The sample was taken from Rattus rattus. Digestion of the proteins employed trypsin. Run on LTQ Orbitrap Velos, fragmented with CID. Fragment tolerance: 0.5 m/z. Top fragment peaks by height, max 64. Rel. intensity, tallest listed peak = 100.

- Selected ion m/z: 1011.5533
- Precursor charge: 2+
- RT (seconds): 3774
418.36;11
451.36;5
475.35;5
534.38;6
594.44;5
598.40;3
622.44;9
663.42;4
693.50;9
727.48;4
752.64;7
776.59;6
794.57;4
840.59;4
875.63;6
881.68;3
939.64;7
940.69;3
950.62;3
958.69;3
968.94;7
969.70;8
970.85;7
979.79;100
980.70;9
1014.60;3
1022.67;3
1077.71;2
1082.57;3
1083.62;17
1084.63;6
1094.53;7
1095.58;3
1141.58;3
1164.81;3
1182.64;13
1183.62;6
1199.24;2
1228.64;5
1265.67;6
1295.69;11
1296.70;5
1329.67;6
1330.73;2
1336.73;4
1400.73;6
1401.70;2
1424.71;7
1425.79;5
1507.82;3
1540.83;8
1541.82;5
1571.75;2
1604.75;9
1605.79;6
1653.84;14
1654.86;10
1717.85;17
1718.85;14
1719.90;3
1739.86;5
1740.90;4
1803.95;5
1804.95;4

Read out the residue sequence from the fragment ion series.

Precursor neutral mass is 2021.092 Da (m/z 1011.5533, charge state 2+).

y series, read from the C-terminus, beginning at water plus a proton (19.018):
y1 451.36: +432.34 = K(+304.21)
y2 598.40: +147.04 = a gap consistent with F, or M(+15.99)
y3 727.48: +129.08 = E
y4 840.59: +113.11 = L/I
y5 939.64: +99.05 = V
y7 1141.58: +201.94 = a gap consistent with A + M, or D + S, or T + T
y8 1228.64: +87.06 = S
y9 1329.67: +101.03 = T
y10 1400.73: +71.06 = A
y12 1604.75: +204.02 = a gap consistent with F + G, or G + M(+15.99)
Beyond the last y ion, up to the whole peptide (MH+): 417.35 = L/I with the terminal +304.21

b ladder (N-terminus first), start = proton (1.007):
b1 418.36: +417.35 = L/I with the terminal +304.21
b2 475.35: +56.99 = G
b3 622.44: +147.09 = F
b4 693.50: +71.06 = A
b5 794.57: +101.07 = T
b6 881.68: +87.11 = S
b8 1083.62: +201.94 = a gap consistent with A + M, or D + S, or T + T
b9 1182.64: +99.02 = V
b10 1295.69: +113.05 = L/I
b11 1424.71: +129.02 = E
b12 1571.75: +147.04 = a gap consistent with F, or M(+15.99)
Difference between MH+ less water and the last b ion: 432.34 = K(+304.21)

What the steps support is (itraq8)-LGFATS[201.94 Da]VLE[147.04 Da]K(itraq8); they leave the rest open. Each L may be isoleucine.

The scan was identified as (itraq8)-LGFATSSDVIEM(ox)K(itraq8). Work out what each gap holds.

SD accounts for the 201.94 gap (calc. 202.059).
M(ox) accounts for the 147.04 gap (calc. 147.035).
The peptide's calculated mass is 2021.096 Da.

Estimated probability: 0.99
Fragment matches: 418.36 b1 | 451.36 y1 | 475.35 b2 | 594.44 a3 | 598.40 y2 | 622.44 b3 | 693.50 b4 | 727.48 y3 | 776.59 b5-18 | 794.57 b5 | 840.59 y4 | 881.68 b6 | 939.64 y5 | 950.62 b7-18 | 1083.62 b8 | 1084.63 b8 isotope | 1141.58 y7 | 1164.81 b9-18 | 1182.64 b9 | 1183.62 b9 isotope | 1228.64 y8 | 1295.69 b10 | 1296.70 b10 isotope | 1329.67 y9 | 1330.73 y9 isotope | 1400.73 y10 | 1401.70 y10 isotope | 1424.71 b11 | 1425.79 b11 isotope | 1571.75 b12 | 1604.75 y12 | 1605.79 y12 isotope